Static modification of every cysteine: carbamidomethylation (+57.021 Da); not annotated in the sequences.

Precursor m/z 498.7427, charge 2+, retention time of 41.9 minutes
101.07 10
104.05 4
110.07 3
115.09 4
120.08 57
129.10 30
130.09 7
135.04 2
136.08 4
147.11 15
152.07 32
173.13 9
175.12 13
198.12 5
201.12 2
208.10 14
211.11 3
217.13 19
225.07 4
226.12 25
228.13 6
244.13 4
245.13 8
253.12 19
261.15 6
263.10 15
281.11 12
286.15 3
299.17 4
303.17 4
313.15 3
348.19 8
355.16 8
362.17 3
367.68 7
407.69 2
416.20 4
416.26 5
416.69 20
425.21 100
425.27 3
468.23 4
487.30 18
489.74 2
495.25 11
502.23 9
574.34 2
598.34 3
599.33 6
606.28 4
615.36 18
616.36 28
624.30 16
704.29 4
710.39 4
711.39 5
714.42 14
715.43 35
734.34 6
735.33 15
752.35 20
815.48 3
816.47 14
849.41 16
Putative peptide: FPQEFSNK (0.99)
Modified residues: none
Elemental formula: C46H65N11O14
Monoisotopic mass: 995.4712 Da
Bonds covered: 7 of 7
Order not shown by the fragments: none
Fragment assignments:
101.07,imm Q
120.08,imm F
129.10,y1-18
130.09,y1-17
147.11,y1
198.12,int PQ-28
217.13,a2
226.12,int PQ
244.13,y2-17
245.13,b2
261.15,y2
348.19,y3
355.16,int PQE
367.68,y6-18^2
416.20,y7-18^2
416.69,y7-17^2
425.21,y7^2
489.74,parent-18^2
495.25,y4
502.23,b4
606.28,y5-18
624.30,y5
734.34,y6-18
735.33,y6-17
752.35,y6
849.41,y7

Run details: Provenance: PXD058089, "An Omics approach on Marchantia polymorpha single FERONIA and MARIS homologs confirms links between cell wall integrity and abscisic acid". Sample species: Marchantia polymorpha. Sample details: run type: fraction series; material: thallus with rhizoids; pooled conditions: Tak-1, Tak-2, Mpfer-1, Mpmri-1; extract: strong cation exchange fractionation; fraction: SCX fraction 7. The digestion used trypsin. Recorded with HCD fragmentation (instrument: Q Exactive Plus).